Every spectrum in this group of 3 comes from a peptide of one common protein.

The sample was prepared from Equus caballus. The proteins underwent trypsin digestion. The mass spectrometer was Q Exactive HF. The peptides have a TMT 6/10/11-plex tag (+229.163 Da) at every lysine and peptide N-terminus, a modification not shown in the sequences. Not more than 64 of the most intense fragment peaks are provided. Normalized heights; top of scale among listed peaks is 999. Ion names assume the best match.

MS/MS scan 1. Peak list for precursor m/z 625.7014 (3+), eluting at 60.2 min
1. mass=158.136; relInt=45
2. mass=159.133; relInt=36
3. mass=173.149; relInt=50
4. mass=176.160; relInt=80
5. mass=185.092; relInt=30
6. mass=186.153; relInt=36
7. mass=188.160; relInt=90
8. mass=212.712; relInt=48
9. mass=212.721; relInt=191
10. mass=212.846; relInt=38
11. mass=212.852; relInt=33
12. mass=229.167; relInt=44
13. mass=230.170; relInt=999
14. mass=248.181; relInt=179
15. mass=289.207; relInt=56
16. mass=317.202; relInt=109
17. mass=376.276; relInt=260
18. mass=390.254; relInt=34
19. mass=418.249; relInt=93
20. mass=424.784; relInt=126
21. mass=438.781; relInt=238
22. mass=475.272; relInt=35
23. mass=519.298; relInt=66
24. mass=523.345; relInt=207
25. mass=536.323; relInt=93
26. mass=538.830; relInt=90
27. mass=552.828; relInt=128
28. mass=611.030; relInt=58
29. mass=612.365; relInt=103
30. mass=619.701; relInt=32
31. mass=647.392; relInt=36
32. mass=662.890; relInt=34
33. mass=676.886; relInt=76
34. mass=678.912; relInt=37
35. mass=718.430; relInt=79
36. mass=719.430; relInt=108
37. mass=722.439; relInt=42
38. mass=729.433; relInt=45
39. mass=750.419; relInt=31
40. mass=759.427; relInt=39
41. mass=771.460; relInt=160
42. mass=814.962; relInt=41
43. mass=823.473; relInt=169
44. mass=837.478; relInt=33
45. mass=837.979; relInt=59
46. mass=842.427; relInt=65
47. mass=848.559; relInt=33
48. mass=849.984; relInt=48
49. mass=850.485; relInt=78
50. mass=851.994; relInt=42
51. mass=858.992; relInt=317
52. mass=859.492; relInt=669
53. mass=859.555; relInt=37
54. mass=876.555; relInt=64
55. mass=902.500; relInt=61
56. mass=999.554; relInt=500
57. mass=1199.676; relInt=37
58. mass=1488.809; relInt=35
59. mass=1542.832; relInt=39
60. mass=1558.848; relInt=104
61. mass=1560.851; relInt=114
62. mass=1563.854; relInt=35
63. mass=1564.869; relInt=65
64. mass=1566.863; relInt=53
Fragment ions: 376.276 -> y1, 523.345 -> y2, 771.460 -> y4, 902.500 -> y5, 999.554 -> y6, 678.912 -> y7++, 729.433 -> y8++, 317.202 -> b1, 418.249 -> b2, 519.298 -> b3, 876.555 -> b4, 438.781 -> b4++, 552.828 -> b6++, 676.886 -> b8++, 750.419 -> b9++, 289.207 -> a1, 390.254 -> a2, 848.559 -> a4, 619.701 -> precursor-H2O+++, 230.170 -> tag ion
Best hit: STTKPMFTFK
Estimated confidence: 0.99

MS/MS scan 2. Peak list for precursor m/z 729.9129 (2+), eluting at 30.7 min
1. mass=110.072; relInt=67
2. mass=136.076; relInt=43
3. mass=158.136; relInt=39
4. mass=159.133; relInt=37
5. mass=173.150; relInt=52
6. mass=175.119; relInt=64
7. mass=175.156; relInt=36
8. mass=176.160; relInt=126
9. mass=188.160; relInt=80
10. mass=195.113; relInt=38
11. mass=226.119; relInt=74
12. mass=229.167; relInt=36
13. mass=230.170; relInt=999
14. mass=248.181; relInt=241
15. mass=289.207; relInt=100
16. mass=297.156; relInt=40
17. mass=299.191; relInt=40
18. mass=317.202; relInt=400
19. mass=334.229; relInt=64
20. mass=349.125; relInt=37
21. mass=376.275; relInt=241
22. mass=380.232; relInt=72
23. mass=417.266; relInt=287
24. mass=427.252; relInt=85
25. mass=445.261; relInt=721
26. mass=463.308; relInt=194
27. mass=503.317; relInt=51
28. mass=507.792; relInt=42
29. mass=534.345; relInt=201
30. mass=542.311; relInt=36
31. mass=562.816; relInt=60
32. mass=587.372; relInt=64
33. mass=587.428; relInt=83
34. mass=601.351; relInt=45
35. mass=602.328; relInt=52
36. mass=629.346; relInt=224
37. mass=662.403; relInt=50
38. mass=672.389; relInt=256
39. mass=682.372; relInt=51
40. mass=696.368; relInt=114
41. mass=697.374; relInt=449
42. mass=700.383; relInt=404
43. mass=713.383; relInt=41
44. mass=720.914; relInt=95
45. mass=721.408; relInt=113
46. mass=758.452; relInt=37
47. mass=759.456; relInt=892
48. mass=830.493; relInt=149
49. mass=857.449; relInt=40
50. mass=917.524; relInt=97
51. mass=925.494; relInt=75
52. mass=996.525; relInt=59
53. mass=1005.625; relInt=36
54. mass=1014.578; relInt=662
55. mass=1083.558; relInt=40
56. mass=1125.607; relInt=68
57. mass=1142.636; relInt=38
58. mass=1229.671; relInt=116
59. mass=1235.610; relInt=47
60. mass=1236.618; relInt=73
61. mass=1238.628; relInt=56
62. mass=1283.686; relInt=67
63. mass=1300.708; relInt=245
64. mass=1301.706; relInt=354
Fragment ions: 376.275 -> y1, 463.308 -> y2, 534.345 -> y3, 662.403 -> y4, 759.456 -> y5, 380.232 -> y5++, 830.493 -> y6, 917.524 -> y7, 1014.578 -> y8, 507.792 -> y8++, 1142.636 -> y9, 317.202 -> b1, 445.261 -> b2, 542.311 -> b3, 629.346 -> b4, 700.383 -> b5, 925.494 -> b7, 996.525 -> b8, 1083.558 -> b9, 1125.607 -> y9-NH3, 562.816 -> y9-H2O++, 427.252 -> b2-H2O, 682.372 -> b5-H2O, 289.207 -> a1, 417.266 -> a2, 601.351 -> a4, 672.389 -> a5, 720.914 -> precursor-H2O++, 721.408 -> precursor-NH3++, 226.119 -> QP internal, 297.156 -> APQ internal, 230.170 -> tag ion
Best hit: SQPSAPQASK
Estimated confidence: 0.99

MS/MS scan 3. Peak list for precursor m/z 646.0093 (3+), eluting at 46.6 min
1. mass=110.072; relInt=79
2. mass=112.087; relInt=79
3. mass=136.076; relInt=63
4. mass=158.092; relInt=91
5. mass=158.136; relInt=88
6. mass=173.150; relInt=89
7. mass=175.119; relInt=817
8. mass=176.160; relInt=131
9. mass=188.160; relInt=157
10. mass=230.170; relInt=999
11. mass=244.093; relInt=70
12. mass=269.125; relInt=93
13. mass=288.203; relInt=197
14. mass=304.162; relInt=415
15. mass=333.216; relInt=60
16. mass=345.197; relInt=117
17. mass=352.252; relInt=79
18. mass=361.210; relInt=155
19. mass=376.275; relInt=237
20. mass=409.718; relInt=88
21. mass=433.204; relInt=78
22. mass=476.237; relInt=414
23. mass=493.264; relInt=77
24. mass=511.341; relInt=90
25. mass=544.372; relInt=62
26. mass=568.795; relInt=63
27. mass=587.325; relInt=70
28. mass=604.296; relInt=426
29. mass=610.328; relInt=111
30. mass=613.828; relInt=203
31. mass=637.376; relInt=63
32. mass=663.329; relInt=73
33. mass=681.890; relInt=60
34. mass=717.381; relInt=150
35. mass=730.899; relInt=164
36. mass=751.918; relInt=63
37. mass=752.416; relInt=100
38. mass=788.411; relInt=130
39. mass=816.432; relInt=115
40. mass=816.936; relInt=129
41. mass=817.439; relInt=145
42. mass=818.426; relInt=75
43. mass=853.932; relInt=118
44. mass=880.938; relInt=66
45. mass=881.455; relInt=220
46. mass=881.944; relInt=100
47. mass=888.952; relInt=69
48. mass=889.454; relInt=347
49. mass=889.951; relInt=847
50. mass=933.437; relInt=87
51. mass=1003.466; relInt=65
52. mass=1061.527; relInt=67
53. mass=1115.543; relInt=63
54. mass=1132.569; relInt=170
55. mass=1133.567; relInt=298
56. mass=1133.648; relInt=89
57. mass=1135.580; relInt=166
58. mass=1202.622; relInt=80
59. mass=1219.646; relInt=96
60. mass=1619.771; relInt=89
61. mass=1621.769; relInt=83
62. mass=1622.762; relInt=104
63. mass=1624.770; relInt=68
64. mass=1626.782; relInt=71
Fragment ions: 175.119 -> y1, 304.162 -> y2, 433.204 -> y3, 1219.646 -> y8, 610.328 -> y8++, 730.899 -> y10++, 788.411 -> y11++, 361.210 -> b1, 476.237 -> b2, 604.296 -> b3, 717.381 -> b4, 818.426 -> b5, 752.416 -> b9++, 816.936 -> b10++, 881.455 -> b11++, 158.092 -> y1-NH3, 1202.622 -> y8-NH3, 333.216 -> a1, 112.087 -> immonium R-NH3, 230.170 -> tag ion, 817.439 -> b10++ M+1, 881.944 -> b11++ M+1
Best hit: MDQITAQKEEER
Estimated confidence: 0.99

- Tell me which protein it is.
  Synaptopodin-2 (SYNPO2, F6QCJ5).

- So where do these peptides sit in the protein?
  MDQITAQKEEER (502-513), STTKPMFTFK (691-700), SQPSAPQASK (940-949).

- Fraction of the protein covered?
  32 of its 1264 residues (3%).